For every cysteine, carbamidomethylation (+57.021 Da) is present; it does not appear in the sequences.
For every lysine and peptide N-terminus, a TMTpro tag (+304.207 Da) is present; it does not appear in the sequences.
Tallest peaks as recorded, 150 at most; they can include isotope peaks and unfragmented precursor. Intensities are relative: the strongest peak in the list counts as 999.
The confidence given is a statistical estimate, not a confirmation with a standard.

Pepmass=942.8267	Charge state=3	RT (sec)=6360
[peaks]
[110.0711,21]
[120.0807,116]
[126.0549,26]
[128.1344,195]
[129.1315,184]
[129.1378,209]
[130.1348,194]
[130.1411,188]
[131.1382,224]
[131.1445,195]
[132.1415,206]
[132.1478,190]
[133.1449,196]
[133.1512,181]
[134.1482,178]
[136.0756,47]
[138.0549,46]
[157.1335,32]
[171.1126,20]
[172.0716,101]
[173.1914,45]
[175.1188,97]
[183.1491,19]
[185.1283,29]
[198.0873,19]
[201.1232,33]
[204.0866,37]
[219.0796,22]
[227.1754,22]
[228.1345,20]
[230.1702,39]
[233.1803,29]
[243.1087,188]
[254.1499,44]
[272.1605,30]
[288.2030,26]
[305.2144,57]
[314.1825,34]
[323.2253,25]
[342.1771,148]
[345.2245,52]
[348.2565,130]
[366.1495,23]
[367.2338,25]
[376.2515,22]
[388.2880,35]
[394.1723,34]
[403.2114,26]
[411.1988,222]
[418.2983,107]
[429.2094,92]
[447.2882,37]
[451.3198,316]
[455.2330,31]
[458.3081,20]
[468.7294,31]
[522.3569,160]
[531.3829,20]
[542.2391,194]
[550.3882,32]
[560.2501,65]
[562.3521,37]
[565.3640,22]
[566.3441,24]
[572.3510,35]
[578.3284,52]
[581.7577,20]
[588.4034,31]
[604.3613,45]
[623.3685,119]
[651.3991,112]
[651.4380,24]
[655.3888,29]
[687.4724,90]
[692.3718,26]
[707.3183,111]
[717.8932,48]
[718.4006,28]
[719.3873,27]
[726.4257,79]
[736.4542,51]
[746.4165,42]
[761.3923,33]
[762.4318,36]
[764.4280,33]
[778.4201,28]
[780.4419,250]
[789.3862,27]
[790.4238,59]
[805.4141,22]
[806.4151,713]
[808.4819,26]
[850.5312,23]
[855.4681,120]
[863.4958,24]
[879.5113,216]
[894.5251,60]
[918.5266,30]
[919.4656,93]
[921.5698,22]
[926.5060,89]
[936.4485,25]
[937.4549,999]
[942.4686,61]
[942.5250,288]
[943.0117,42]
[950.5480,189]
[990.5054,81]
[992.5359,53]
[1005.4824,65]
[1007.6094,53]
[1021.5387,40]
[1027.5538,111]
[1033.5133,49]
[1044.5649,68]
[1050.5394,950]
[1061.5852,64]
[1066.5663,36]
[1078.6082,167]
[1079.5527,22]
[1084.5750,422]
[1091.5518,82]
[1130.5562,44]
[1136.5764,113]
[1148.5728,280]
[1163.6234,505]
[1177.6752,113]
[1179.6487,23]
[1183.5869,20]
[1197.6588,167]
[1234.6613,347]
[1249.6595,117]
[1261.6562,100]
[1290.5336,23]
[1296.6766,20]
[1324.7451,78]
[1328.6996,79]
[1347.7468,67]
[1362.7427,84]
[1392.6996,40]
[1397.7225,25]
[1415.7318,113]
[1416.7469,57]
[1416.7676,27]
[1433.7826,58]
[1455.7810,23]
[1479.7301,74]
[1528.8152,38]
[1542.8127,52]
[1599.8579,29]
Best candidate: ICNNMLLAISMIGTAEAM(+15.99)NLGIR [99%]
Modifications: oxidation on M18; Molecular formula: C113[13C]7H209N31[15N]2O36S4; Precursor error: -0.5 ppm; Bond coverage: 22 of 22; Measured neutral mass: 2825.458 Da; Residues the ladder does not order: none
Assignments:
128.1344 → tag reporter
129.1315 → tag reporter
129.1378 → tag reporter
130.1348 → tag reporter
130.1411 → tag reporter
131.1382 → tag reporter
131.1445 → tag reporter
132.1415 → tag reporter
132.1478 → tag reporter
133.1449 → tag reporter
133.1512 → tag reporter
134.1482 → tag reporter
157.1335 → LA-28 internal
171.1126 → IG internal
175.1188 → y1
185.1283 → LA internal
201.1232 → IS internal
219.0796 → SM internal
227.1754 → LL internal
228.1345 → NL internal
254.1499 → AIS-18 internal
272.1605 → AIS internal
288.2030 → y2
305.2144 → whole tag
345.2245 → y3
418.2983 → b1
458.3081 → y4
572.3510 → y5
578.3284 → b2
655.3888 → y6-64
692.3718 → b3
719.3873 → y6
726.4257 → y7-64
778.4201 → a4
789.3862 → b4-17
790.4238 → y7
806.4151 → b4
855.4681 → y8-64
919.4656 → y8
926.5060 → y9-64
937.4549 → b5
990.5054 → y9
1027.5538 → y10-64
1033.5133 → b6-17
1050.5394 → b6
1084.5750 → y11-64
1091.5518 → y10
1130.5562 → y11-18
1148.5728 → y11
1163.6234 → b7
1197.6588 → y12-64
1234.6613 → b8
1261.6562 → y12
1328.6996 → y13-64
1347.7468 → b9
1392.6996 → y13
1415.7318 → y14-64
1416.7469 → y14-64 isotope
1416.7676 → b10-18
1479.7301 → y14
1528.8152 → y15-64
1599.8579 → y16-64

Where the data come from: The sample was obtained from Rattus norvegicus. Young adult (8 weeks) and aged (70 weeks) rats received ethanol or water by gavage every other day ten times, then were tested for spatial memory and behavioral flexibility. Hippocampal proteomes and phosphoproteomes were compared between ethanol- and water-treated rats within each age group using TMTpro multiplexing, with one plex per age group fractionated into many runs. Conditions of this sample: material: hippocampus; time: aged (70 weeks old at start); tmt mix: ethanol gavage and water gavage rats; fraction: 21. Cleaved with trypsin. The mass spectrometer was Q Exactive HF.